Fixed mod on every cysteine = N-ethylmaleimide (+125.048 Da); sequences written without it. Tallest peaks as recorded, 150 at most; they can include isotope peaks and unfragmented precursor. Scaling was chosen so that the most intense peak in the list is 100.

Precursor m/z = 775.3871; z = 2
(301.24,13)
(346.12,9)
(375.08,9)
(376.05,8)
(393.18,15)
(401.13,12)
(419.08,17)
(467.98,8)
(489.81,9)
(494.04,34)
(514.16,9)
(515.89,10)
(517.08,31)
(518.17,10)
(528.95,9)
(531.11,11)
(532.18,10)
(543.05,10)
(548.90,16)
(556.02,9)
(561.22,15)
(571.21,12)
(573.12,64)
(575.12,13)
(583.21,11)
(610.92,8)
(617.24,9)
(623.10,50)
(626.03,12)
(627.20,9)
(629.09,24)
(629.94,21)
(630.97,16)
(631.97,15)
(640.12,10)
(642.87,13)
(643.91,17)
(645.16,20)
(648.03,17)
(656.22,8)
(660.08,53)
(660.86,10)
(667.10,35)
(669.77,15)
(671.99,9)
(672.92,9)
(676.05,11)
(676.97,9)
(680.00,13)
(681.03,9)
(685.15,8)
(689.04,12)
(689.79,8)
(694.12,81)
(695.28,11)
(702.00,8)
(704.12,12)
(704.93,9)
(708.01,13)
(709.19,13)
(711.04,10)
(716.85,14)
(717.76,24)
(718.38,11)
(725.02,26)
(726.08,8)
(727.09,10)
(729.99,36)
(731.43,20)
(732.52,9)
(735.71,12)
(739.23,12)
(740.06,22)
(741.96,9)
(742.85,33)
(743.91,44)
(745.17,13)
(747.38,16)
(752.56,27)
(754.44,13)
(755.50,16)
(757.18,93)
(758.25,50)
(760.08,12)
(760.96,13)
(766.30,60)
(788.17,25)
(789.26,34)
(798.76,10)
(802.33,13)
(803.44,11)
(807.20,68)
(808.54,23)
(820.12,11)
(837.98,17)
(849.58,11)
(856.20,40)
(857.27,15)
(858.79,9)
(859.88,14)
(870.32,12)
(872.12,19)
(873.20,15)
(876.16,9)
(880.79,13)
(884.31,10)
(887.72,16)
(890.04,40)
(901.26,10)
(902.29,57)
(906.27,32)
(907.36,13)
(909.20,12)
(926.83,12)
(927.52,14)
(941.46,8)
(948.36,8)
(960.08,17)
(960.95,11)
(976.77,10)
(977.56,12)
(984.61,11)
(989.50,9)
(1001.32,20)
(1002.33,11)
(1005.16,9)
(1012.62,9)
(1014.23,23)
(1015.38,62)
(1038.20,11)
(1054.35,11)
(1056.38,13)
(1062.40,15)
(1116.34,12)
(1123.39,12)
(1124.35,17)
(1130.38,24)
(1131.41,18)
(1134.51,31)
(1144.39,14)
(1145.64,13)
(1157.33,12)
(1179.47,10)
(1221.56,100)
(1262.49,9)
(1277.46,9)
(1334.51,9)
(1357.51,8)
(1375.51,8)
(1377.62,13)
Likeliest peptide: TAGVSCVIAETFAR
Estimated confidence: 99%
Alternatives: none found
Elemental formula: C67H108N18O22S
Intensity explained: 21%
Precursor neutral mass: 1548.760 Da
Order not fixed by the main ion series: T1-V4, F12-A13
Peak labels: 1221.56: y10, 694.12: y6, 807.20: y7, 766.30: precursor-18(2+), 623.10: y5, 856.20: b8, 494.04: y4, 906.27: y8, 1134.51: y9, 857.27: b8+i, 1056.38: b10, 907.36: y8+i, 1157.33: b11, 626.03: b6-18, 909.20: b9-18, 695.28: y6+i, 1375.51: b13

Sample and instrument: Protease for the digest: trypsin. These are CID spectra acquired on Orbitrap Fusion Lumos. Low-resolution MS/MS; allow 0.5 m/z on fragment masses.